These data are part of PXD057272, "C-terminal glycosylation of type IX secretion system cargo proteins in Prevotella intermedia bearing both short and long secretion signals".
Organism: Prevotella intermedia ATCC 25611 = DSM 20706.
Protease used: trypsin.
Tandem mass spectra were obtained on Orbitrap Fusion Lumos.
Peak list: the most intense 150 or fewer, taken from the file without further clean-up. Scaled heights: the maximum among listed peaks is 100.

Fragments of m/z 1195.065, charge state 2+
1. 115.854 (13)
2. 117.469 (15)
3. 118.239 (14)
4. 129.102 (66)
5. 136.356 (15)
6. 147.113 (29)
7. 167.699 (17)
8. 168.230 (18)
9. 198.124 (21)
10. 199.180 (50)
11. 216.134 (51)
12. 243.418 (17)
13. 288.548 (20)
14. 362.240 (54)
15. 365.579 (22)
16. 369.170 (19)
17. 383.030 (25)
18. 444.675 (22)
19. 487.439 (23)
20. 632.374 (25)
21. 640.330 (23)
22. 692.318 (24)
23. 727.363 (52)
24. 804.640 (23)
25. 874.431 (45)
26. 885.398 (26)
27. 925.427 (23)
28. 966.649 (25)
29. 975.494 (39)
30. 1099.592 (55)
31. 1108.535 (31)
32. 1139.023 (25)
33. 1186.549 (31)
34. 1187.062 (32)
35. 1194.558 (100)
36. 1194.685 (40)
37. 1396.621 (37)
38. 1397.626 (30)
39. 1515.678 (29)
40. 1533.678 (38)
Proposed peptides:
* IIGDNTNKHC[Carbamidomethyl]QAYFSYDSKK: 90%
Modified residues: carbamidomethylation on C10
Molecular formula: C104H157N29O34S
Monoisotopic mass: 2388.1168 Da
Explained intensity: 47%
Measured neutral mass: 2388.115 Da
Marked peaks: [(147.113, "y1"), (362.240, "y3"), (640.330, "y5"), (727.363, "y6"), (874.431, "y7"), (1108.535, "y9"), (1396.621, "y11"), (1533.678, "y12"), (129.102, "y1-H2O"), (975.494, "b9-H2O"), (199.180, "a2"), (1186.549, "p-NH3++"), (198.124, "int. SK-H2O"), (216.134, "int. SK"), (1397.626, "y11 iso1")]